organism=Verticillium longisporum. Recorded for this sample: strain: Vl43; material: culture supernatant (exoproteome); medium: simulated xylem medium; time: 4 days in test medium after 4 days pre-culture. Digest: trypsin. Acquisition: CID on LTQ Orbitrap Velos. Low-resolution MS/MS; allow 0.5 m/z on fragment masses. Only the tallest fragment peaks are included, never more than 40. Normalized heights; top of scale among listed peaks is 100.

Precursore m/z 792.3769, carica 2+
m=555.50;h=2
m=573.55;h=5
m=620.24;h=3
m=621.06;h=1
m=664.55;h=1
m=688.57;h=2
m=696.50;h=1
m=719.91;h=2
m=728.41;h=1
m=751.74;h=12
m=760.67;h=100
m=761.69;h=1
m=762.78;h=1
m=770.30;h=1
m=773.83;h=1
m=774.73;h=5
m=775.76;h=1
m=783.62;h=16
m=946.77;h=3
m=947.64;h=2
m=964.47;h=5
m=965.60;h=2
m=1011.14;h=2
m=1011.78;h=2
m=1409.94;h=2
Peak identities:
y4 573.55
y5 +N(+0.98) 688.57
y7 +FE 964.47
b5 620.24
y7-H2O 946.77
p-H2O++ 783.62
b5 isotope 621.06
y7 isotope 965.60
Sequence: KQM(+15.99)TDFEN(+0.98)ELRR (98%)
Elemental formula: C65H106N20O24S; Monoisotopic mass: 1582.7410 Da; Cleavages seen: 3 of 11; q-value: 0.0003